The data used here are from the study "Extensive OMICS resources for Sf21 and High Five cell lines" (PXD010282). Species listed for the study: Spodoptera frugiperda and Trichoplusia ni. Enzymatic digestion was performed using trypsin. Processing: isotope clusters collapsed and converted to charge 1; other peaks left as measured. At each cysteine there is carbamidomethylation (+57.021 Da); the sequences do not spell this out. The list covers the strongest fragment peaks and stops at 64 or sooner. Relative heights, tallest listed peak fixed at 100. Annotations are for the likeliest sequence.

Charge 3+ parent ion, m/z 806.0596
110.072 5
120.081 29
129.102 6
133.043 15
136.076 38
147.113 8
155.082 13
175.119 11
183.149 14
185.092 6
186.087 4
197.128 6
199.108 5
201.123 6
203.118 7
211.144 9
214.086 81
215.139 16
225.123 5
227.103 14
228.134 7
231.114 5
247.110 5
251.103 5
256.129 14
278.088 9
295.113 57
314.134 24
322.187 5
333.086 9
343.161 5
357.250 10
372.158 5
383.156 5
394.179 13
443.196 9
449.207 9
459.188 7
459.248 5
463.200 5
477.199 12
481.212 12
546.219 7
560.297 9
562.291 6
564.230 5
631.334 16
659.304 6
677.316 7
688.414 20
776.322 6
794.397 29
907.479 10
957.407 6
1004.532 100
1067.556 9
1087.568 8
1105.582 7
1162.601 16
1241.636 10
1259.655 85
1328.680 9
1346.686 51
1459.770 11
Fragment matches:
175.119,y1 +R
322.187,y2 +F
459.248,y3 +H
560.297,y4 +T
631.334,y5 +A
794.397,y6 +Y
907.479,y7 +L
1004.532,y8 +P
1105.582,y9 +T
1162.601,y10 +G
1259.655,y11 +P
1346.686,y12 +S
1459.770,y13 +I
295.113,b2 +FM[Oxidation]
394.179,b3 +V
481.212,b4 +S
957.407,b8
1087.568,y9-H2O
1241.636,y11-H2O
1328.680,y12-H2O
231.114,b2-CH4SO
463.200,b4-H2O
776.322,b7-H2O
155.082,int PG
183.149,int PL-CO
185.092,int SP
199.108,int TP
201.123,int IS
211.144,int PL
227.103,int PE
247.110,int M[Oxidation]V
251.103,int SY
256.129,int PGT
314.134,int SPE
343.161,int SPGT
477.199,int PESY
677.316,int PESYIS
110.072,imm. H
120.081,imm. F
136.076,imm. Y
Proposed peptide: FM[Oxidation]VSPESYISPGTPLYATHFR (high, 99%)
Mods: oxidation on M2
Chemical formula: C112H162N26O32S
Monoisotopic mass: 2415.1569 Da
Precursor error: +0.0 ppm
Intensity explained: 72%
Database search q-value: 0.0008
Stretches of unproven order: F1-M2, P5-Y8